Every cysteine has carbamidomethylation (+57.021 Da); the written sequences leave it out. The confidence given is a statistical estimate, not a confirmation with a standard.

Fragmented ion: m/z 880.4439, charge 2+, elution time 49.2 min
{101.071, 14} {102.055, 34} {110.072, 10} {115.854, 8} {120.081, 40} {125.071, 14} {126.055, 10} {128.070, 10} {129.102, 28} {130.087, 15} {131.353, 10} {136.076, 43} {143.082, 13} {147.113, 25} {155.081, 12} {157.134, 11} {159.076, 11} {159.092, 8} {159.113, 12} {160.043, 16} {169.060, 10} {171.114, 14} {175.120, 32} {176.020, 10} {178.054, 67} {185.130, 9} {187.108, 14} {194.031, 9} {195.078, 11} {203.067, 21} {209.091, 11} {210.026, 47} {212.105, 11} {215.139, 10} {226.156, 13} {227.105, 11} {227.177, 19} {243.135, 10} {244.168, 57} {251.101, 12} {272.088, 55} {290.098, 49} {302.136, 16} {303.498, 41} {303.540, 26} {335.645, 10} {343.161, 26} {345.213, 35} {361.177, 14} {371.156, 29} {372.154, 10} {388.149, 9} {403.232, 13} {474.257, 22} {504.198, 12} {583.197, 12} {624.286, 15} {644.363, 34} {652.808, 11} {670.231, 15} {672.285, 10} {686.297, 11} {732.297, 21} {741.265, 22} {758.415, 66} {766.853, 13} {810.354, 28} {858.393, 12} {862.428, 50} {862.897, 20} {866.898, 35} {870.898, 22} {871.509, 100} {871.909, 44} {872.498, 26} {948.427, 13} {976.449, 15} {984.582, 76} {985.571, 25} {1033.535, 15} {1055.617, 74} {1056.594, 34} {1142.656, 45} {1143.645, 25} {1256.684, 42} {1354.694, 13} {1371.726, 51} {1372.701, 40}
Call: SDSVDNSAILNGIETPK
Estimated probability: 0.99
Modifications: none
Precursor mass error: +5.5 ppm
Intensity explained: 45%
Precursor neutral mass: 1758.873 Da
Residues whose order the peaks leave open: S1-D2, G12-I13
Annotation: y1 at 147.113, y2 at 244.168, y3 at 345.213, y4 at 474.257, y6 at 644.363, y7 at 758.415, y8 at 871.509, y9 at 984.582, y10 at 1055.617, y11 at 1142.656, y12 at 1256.684, y13 at 1371.726, b2 at 203.067, b3 at 290.098, b5 at 504.198, y1-18 at 129.102, y1-17 at 130.087, y2-18 at 226.156, y13-17 at 1354.694, b3-18 at 272.088, b4-18 at 371.156, p-17^2+ at 871.909, internal DSV at 302.136, internal DNSA at 388.149, Imm-E at 102.055

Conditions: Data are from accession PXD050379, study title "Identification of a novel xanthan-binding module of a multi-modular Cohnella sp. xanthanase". Origin (species): Cohnella sp. Experimental condition: strain: 56 VKM B-36720; genome: JAZDQE000000000; material: culture supernatant (secretome); extract: in-gel tryptic digest. Protease: trypsin. Measured on Q Exactive HF (HCD).